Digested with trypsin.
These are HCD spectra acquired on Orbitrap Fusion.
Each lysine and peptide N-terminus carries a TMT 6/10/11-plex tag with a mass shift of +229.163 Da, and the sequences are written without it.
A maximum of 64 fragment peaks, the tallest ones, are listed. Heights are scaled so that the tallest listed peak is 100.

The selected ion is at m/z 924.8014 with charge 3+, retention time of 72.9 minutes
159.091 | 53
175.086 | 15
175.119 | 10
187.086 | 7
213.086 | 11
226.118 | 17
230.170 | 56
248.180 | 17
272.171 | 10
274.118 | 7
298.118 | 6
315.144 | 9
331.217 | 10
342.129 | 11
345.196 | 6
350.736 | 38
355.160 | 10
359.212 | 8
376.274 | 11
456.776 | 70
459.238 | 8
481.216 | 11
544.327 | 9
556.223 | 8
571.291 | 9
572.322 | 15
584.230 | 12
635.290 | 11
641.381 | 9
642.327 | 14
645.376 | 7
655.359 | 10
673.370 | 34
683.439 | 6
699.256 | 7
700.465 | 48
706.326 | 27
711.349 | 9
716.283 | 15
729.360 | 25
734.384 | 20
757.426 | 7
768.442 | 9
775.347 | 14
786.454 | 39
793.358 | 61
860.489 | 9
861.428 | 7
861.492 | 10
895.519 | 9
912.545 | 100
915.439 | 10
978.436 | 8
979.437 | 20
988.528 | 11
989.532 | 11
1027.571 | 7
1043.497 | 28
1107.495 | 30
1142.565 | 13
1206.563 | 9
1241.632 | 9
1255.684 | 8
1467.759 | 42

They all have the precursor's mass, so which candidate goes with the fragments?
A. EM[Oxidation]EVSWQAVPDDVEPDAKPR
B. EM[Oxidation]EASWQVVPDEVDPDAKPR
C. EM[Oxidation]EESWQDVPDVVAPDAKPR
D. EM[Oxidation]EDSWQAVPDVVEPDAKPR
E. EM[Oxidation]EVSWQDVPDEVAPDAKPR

B
Tally of matched b and y ions: 12 for A, 17 for B, 8 for C, 8 for D and 8 for E.

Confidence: confident
Marked peaks:
y1: 175.119
y2: 272.171
y4: 700.465
y4++: 350.736
y6: 912.545
y6++: 456.776
y7: 1027.571
y9: 1255.684
y11: 1467.759
y11++: 734.384
b1: 359.212
b3: 635.290
b4: 706.326
b5: 793.358
b6: 979.437
b7: 1107.495
b8: 1206.563
y4-NH3: 683.439
y6-NH3: 895.519
b3-CH4SO: 571.291
b4-CH4SO: 642.327
b5-CH4SO: 729.360
b5-H2O: 775.347
b6-CH4SO: 915.439
b7-CH4SO: 1043.497
b8-CH4SO: 1142.565
b9-CH4SO: 1241.632
a1: 331.217
int PD: 213.086
int SW: 274.118
int WQ: 315.144
int PDE: 342.129
int DAK: 544.327
int PDEVD: 556.223
int PDAK: 641.381
imm. W: 159.091
intact tag: 230.170